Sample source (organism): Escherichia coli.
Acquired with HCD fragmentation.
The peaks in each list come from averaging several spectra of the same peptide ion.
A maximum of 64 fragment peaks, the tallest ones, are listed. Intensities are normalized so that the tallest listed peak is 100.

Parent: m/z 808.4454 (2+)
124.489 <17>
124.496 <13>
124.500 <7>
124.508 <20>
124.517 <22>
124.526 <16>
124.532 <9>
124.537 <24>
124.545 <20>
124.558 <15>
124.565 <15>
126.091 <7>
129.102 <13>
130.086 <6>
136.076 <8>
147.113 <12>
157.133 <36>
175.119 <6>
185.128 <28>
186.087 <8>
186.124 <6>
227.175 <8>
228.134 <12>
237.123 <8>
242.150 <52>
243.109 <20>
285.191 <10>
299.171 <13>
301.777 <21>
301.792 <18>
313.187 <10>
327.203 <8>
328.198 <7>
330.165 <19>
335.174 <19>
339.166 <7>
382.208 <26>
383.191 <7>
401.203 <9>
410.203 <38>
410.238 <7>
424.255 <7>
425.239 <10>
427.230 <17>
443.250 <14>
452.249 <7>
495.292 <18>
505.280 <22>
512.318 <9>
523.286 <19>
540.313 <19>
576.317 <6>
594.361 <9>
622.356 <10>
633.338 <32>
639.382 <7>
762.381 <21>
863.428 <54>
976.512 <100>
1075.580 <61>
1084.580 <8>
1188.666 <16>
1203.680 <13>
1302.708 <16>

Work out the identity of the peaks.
{"y1": 147.113, "y3": 335.174, "b2": 185.128, "b3": 242.150, "b4": 313.187, "b5": 427.230, "b6": 540.313, "b7": 639.382, "y1-H2O": 129.102, "y1-NH3": 130.086, "b5-NH3": 410.203, "b6-NH3": 523.286, "b7-NH3": 622.356, "a2": 157.133, "a4": 285.191, "a6": 512.318, "int(GAN)": 243.109, "int(ANL)": 299.171, "int(NLV)": 327.203, "int(LTEG)": 401.203, "int(VLTE)": 443.250}

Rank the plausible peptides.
{"ALGANLVLTEGAK[Carbamyl]GMK": "99%"}

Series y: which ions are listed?
y1 and y3.